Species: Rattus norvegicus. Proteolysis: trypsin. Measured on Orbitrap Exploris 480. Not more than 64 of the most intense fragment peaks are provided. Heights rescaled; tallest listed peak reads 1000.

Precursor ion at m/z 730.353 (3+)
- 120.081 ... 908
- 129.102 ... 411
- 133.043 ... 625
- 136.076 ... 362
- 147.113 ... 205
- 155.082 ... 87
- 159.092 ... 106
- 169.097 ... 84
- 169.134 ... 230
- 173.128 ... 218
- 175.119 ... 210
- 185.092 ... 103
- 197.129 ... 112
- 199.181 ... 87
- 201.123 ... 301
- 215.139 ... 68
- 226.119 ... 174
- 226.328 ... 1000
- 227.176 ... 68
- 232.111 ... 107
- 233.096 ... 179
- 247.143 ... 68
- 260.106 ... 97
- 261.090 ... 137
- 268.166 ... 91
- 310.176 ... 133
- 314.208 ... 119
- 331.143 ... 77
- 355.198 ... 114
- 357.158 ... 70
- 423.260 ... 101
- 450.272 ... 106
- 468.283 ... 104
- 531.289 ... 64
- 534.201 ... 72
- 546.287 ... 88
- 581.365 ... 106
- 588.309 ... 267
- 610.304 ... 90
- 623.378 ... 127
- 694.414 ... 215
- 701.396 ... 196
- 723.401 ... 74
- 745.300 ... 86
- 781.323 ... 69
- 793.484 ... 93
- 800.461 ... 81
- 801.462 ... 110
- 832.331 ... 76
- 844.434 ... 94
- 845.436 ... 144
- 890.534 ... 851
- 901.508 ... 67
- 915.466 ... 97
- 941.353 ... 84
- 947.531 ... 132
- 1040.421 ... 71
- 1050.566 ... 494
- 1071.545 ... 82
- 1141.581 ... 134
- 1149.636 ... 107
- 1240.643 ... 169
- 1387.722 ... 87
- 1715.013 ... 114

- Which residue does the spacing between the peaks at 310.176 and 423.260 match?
  Between the peaks lies a gap of 113.084, matching leucine or isoleucine (L/I), for which the residue mass is 113.084.

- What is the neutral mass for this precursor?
  Computed: 2188.037 Da. Method: (m/z − 1.00728) × 3.

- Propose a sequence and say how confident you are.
  EMFGSGTAC[Carbamidomethyl]VVC[Carbamidomethyl]PVASILYK, 99%

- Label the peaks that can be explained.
  147.113 -> y1, 310.176 -> y2, 423.260 -> y3, 623.378 -> y5, 694.414 -> y6, 793.484 -> y7, 890.534 -> y8, 1050.566 -> y9, 1149.636 -> y10, 261.090 -> b2, 781.323 -> b8, 941.353 -> b9, 1040.421 -> b10, 129.102 -> y1-H2O, 534.201 -> b5-H2O, 233.096 -> a2, 268.166 -> PVA internal, 314.208 -> SIL internal, 331.143 -> AC[Carbamidomethyl]V internal, 355.198 -> PVAS internal, 357.158 -> VC[Carbamidomethyl]P internal, 468.283 -> PVASI internal, 581.365 -> PVASIL internal, 120.081 -> imm F, 133.043 -> imm C(cam), 136.076 -> imm Y

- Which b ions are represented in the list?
  b2, b8, b9 and b10.

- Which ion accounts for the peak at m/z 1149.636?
  The peak at m/z 1149.636 is y10: the last 10 residues (VCPVASILYK), charge 1+.

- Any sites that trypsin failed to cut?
  Count: 0.

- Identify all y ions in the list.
  y1, y2, y3, y5, y6, y7, y8, y9 and y10.